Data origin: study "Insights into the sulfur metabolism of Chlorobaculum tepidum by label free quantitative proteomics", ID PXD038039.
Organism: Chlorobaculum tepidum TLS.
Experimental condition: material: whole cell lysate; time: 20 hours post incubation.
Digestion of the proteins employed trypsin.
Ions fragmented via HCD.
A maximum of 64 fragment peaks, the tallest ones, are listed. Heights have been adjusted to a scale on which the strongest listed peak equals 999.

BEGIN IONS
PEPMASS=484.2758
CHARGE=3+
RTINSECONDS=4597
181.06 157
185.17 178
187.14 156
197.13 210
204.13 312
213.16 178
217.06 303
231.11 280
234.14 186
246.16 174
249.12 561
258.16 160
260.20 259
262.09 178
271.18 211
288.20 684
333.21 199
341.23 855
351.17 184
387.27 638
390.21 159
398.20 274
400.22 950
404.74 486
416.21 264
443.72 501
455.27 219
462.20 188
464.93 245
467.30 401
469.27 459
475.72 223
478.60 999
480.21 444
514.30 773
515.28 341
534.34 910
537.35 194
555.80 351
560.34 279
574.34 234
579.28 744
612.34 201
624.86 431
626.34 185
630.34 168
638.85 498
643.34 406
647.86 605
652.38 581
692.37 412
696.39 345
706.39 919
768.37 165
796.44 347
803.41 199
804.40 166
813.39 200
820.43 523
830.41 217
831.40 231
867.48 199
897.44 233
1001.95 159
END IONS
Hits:
1. RALPVDREPLER, probability 99%
Modified residues: none
Elemental formula: C62H107N21O19
Calculated mass: 1449.8052 Da
Explained intensity: 35%
Bonds covered: 9 of 11
Protein match: Glutamate synthase, small subunit (gltD-2, Q8KFC5)
Measured neutral mass: 1449.806 Da
Assigned peaks: {"341.23": "b(3)", "400.22": "y(6)^2+", "404.74": "b(7)^2+", "469.27": "b(8)^2+", "478.60": "precursor-NH3^3+", "514.30": "y(4)", "537.35": "b(5)", "555.80": "y(9)^2+", "574.34": "b(10)^2+", "612.34": "y(10)^2+", "630.34": "b(11)-NH3^2+", "638.85": "b(11)^2+", "643.34": "y(5)", "647.86": "y(11)^2+", "652.38": "b(6)", "897.44": "y(7)-NH3"}
Probably co-isolated: M[+15.9949]NGDFVIR/2 at m/z 484.24, with b(2) 262.09, y(2) 288.20, y(3) 387.27, y(4) 534.34, y(6) 706.39, y(7) 820.43